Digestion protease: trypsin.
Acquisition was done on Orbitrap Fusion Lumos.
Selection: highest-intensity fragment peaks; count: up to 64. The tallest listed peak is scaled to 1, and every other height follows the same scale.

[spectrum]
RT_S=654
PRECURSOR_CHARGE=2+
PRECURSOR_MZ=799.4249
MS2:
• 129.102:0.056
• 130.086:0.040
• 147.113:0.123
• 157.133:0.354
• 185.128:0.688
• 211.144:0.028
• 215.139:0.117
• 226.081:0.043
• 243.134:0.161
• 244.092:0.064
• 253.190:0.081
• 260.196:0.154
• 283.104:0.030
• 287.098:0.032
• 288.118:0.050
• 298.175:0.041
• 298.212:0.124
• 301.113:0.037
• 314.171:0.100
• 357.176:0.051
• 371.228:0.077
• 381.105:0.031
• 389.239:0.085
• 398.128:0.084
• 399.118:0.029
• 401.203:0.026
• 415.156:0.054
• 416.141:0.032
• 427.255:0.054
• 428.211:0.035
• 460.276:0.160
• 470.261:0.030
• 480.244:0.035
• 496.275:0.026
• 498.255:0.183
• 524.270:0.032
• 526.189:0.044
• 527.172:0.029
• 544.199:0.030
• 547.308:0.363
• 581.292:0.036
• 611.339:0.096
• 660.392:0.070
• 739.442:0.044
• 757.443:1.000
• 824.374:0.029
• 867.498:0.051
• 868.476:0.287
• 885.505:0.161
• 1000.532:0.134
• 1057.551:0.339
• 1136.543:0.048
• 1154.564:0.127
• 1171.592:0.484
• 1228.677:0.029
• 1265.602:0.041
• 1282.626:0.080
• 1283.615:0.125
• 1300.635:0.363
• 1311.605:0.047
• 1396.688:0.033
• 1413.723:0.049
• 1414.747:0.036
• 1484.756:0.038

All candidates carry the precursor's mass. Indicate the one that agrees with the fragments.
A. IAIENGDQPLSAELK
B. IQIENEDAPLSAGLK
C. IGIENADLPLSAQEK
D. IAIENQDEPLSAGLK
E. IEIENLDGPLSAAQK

A, sequence IAIENGDQPLSAELK. For the b and y ions, the match counts are 17 for A, 4 for B, 4 for C, 10 for D and 3 for E.

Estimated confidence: 99%
Marked peaks: y7 (757.443), b2 (185.128), y11 (1171.592), y5 (547.308), y12 (1300.635), a2 (157.133), y10 (1057.551), y8-NH3 (868.476), internal PLSAE (498.255), internal IE (243.134), y8 (885.505), y4 (460.276), y2 (260.196), y9 (1000.532), y11-NH3 (1154.564), y12-NH3 (1283.615), b3 (298.212), y1 (147.113), internal IE-CO (215.139), internal AIE (314.171), internal PLSAEL (611.339), y3 (389.239), y12-H2O (1282.626), y3-H2O (371.228), y6 (660.392), internal EN (244.092), y1-H2O (129.102), b4 (427.255), internal NGDQ (415.156), internal IEN (357.176), y8-H2O (867.498), internal SAE (288.118), y13 (1413.723), internal EN-H2O (226.081), internal PLS (298.175), y1-NH3 (130.086), y14 (1484.756), internal ENG (301.113), b6-NH3 (581.292), internal AIEN (428.211), y13-NH3 (1396.688), internal NGD (287.098), b5-NH3 (524.270), internal ENGD (416.141), internal ENG-H2O (283.104), b8-NH3 (824.374), internal PL (211.144), internal LSAE (401.203)